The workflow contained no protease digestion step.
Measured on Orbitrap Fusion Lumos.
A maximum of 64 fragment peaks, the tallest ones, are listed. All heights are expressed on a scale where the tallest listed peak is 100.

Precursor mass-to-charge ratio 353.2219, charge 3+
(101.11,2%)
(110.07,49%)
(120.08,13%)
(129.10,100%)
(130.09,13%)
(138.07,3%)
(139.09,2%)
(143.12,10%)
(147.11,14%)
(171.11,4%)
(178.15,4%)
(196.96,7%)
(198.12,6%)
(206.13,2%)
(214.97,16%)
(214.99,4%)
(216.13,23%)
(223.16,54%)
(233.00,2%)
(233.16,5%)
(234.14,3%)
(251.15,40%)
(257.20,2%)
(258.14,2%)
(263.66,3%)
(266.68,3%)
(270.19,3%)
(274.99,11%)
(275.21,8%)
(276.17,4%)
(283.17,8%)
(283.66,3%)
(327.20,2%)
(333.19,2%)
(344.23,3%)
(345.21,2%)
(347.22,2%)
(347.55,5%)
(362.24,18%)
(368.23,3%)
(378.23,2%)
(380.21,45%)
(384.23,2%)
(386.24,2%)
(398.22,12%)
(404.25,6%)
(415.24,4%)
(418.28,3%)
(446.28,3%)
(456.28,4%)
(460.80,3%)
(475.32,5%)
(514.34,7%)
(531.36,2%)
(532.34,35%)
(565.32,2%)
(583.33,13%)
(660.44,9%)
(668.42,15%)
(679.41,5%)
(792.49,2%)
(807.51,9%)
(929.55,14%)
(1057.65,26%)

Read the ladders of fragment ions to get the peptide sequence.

In neutral form, the 3+ precursor at m/z 353.2219 has a mass of 1056.644 Da.

The y ladder begins at 19.018 (water plus a proton) and is read from the C-terminus:
y1 147.11: +128.09 = K
y2 275.21: +128.10 = K
y3 362.24: +87.03 = S
y4 475.32: +113.08 = L/I
y5 532.34: +57.02 = G
y6 660.44: +128.10 = K
y7 807.51: +147.07 = F
Last y -> MH+ (whole peptide): 250.14 = a gap that fits H + L/I (order open)

From the N-terminus, the b series, with one proton (1.007) as its origin:
b2 251.15: +250.14 = a gap that fits H + L/I (order open)
b3 398.22: +147.07 = F
b5 583.33: +185.11 = a gap that fits G + K (order open)

That gives (250.14 Da)FKGLSKK; these steps do not settle the rest. L stands for leucine or isoleucine, which have the same mass.

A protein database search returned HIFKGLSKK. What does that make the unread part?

The gap of 250.14 is HI, calculated 250.143.
Whole peptide: calculated 1056.644 Da, measured 1056.644.

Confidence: very strong, 99%
Identified fragments: imm(K) at 101.11 | imm(H) at 110.07 | imm(F) at 120.08 | y1-H2O at 129.10 | y1-NH3 at 130.09 | int. GL-CO at 143.12 | y1 at 147.11 | int. GL at 171.11 | int. SK-H2O at 198.12 | int. SK at 216.13 | a2 at 223.16 | b2 at 251.15 | y2-H2O at 257.20 | int. GLS at 258.14 | b4 2+ at 263.66 | y5 2+ at 266.68 | y2 at 275.21 | int. FK at 276.17 | b5-H2O 2+ at 283.17 | b5-NH3 2+ at 283.66 | int. FKG at 333.19 | y3-H2O at 344.23 | y3-NH3 at 345.21 | p-H2O 3+ at 347.22 | p-NH3 3+ at 347.55 | y3 at 362.24 | b3-H2O at 380.21 | int. KGLS at 386.24 | b3 at 398.22 | int. IFKG at 446.28 | b8 2+ at 456.28 | y8 2+ at 460.80 | y4 at 475.32 | y5-H2O at 514.34 | y5 at 532.34 | b5-H2O at 565.32 | b5 at 583.33 | y6 at 660.44 | y7 at 807.51 | p at 1057.65